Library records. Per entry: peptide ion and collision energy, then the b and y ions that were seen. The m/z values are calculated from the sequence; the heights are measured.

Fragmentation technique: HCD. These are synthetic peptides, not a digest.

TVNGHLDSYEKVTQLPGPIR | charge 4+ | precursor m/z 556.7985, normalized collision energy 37
175.12 [141] "y1"
193.13 [16] "y3^2"
201.12 [156] "b2"
270.17 [191] "y5^2"
288.20 [18] "y2"
385.26 [94] "y3"
442.28 [261] "y4"
509.25 [48] "b5"
539.33 [1000] "y5"
622.33 [37] "b6"
622.80 [19] "b11^2"
652.41 [85] "y6"
672.33 [26] "b12^2"
675.36 [17] "y18^3"
737.36 [33] "b7"
780.47 [56] "y7"
824.39 [38] "b8"
858.47 [30] "y15^2"
881.52 [119] "y8"
980.59 [54] "y9"
987.45 [23] "b9"
1116.50 [79] "b10"

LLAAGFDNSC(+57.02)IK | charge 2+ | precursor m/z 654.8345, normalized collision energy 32
147.11 [79] "y1"
227.18 [1000] "b2"
260.20 [38] "y2"
298.21 [430] "b3"
369.25 [33] "b4"
420.23 [129] "y3"
426.27 [8] "b5"
442.20 [32] "y7^2"
470.71 [17] "y8^2"
506.23 [33] "y9^2"
507.26 [137] "y4"
541.75 [19] "y10^2"
621.30 [222] "y5"
736.33 [293] "y6"
883.40 [164] "y7"
940.42 [643] "y8"
1011.46 [447] "y9"
1049.47 [4] "b10"
1082.49 [734] "y10"
1195.58 [51] "y11"

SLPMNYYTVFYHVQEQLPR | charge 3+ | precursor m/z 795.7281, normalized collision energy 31
175.12 [190] "y1"
201.12 [359] "b2"
272.17 [370] "y2"
385.26 [117] "y3"
503.78 [370] "y8^2"
513.31 [199] "y4"
585.31 [138] "y9^2"
642.36 [279] "y5"
658.84 [445] "y10^2"
708.38 [167] "y11^2"
758.90 [513] "y12^2"
770.42 [708] "y6"
840.43 [579] "y13^2"
869.48 [868] "y7"
921.96 [411] "y14^2"
978.98 [728] "y15^2"
1006.54 [1000] "y8"
1044.50 [529] "y16^2"
1093.03 [438] "y17^2"
1169.61 [612] "y9"
1316.67 [741] "y10"
1415.74 [223] "y11"
1516.79 [298] "y12"

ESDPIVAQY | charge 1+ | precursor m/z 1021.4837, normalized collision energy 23
310.14 [76] "y2"
332.11 [23] "b3"
381.18 [45] "y3"
429.16 [45] "b4"
480.25 [200] "y4"
542.25 [287] "b5"
593.33 [4] "y5"
641.31 [1000] "b6"
690.38 [342] "y6"
712.35 [801] "b7"
805.41 [53] "y7"
840.41 [665] "b8"

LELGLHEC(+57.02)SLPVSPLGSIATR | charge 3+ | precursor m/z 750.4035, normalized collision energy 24
175.12 [21] "y1"
243.13 [87] "b2"
276.17 [15] "y2"
347.20 [36] "y3"
356.22 [10] "b3"
407.74 [580] "y8^2"
451.26 [476] "y9^2"
460.29 [38] "y4"
520.25 [74] "b9^2"
547.32 [76] "y5"
549.32 [956] "y11^2"
576.79 [125] "b10^2"
604.34 [370] "y6"
605.86 [25] "y12^2"
625.32 [207] "b11^2"
663.38 [23] "b6"
674.85 [76] "b12^2"
717.43 [134] "y7"
718.37 [151] "b13^2"
766.89 [44] "b14^2"
792.43 [34] "b7"
814.48 [1000] "y8"
823.43 [13] "b15^2"
851.95 [15] "b16^2"
862.44 [9] "y16^2"
895.46 [12] "b17^2"
901.51 [685] "y9"
947.50 [21] "y18^2"
952.46 [25] "b8"
1000.58 [125] "y10"
1004.04 [58] "y19^2"
1039.49 [178] "b9"
1097.63 [372] "y11"
1152.57 [769] "b10"
1348.69 [167] "b12"
1435.72 [131] "b13"

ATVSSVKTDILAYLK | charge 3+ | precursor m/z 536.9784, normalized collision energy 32
147.11 [323] "y1"
173.09 [394] "b2"
260.20 [212] "y2"
272.16 [22] "b3"
359.19 [29] "b4"
418.25 [80] "y7^2"
423.26 [145] "y3"
494.30 [210] "y4"
532.82 [183] "y9^2"
558.32 [17] "b11^2"
582.36 [112] "y10^2"
607.38 [168] "y5"
625.87 [215] "y11^2"
669.39 [1000] "y12^2"
673.39 [21] "b7"
675.37 [134] "b13^2"
718.92 [715] "y13^2"
720.47 [82] "y6"
769.45 [148] "y14^2"
774.44 [73] "b8"
835.49 [113] "y7"
889.46 [75] "b9"
936.54 [280] "y8"
1064.64 [166] "y9"
1163.70 [25] "y10"
1250.74 [19] "y11"

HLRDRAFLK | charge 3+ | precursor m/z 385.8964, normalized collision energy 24
147.11 [263] "y1"
251.15 [13] "b2"
261.64 [17] "b4^2"
317.71 [76] "y5^2"
339.69 [36] "b5^2"
375.21 [60] "b6^2"
375.22 [60] "y6^2"
448.75 [205] "b7^2"
453.27 [22] "y7^2"
505.29 [1000] "b8^2"
509.81 [95] "y8^2"
522.28 [70] "b4"

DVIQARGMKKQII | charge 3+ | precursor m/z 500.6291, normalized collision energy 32
132.10 [82] "y1"
215.10 [222] "b2"
245.19 [36] "y2"
328.19 [17] "b3"
373.24 [23] "y3"
456.25 [30] "b4"
487.30 [13] "y8^2"
522.82 [117] "y9^2"
586.85 [440] "y10^2"
628.35 [32] "b11^2"
643.39 [1000] "y11^2"
684.89 [36] "b12^2"
692.93 [16] "y12^2"
817.50 [8] "y7"

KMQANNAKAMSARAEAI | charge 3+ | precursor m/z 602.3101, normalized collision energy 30
132.10 [132] "y1"
203.14 [43] "y2"
260.14 [73] "b2"
344.17 [68] "b6^2"
388.20 [87] "b3"
443.73 [37] "b8^2"
459.24 [45] "b4"
460.24 [70] "y9^2"
479.25 [373] "b9^2"
524.28 [144] "y10^2"
544.77 [86] "b10^2"
573.28 [42] "b5"
630.36 [110] "y6"
673.85 [108] "y13^2"
687.32 [158] "b6"
709.36 [201] "y14^2"
717.39 [591] "y7"
758.36 [425] "b7"
773.39 [590] "y15^2"
801.90 [139] "b15^2"
837.41 [157] "b16^2"
838.91 [919] "y16^2"
848.43 [706] "y8"
886.46 [47] "b8"
919.47 [1000] "y9"
1047.56 [156] "y10"

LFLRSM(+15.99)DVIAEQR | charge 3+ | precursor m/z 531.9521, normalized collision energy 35
175.12 [1000] "y1"
252.13 [83] "y4^2"
261.16 [232] "b2"
303.18 [523] "y2"
432.22 [254] "y3"
440.22 [452] "b7^2"
503.26 [994] "y4"
616.34 [777] "y5"
667.35 [703] "y11^2"
740.88 [496] "y12^2"
879.44 [437] "b7"
978.51 [188] "b8"

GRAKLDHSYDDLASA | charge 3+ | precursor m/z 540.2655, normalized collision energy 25
177.09 [404] "y2"
248.12 [31] "y3"
433.24 [7] "b8^2"
476.24 [7] "y5"
572.28 [16] "b10^2"
629.79 [236] "b11^2"
641.37 [12] "b6"
686.34 [497] "b12^2"
721.85 [1000] "b13^2"
765.37 [125] "b14^2"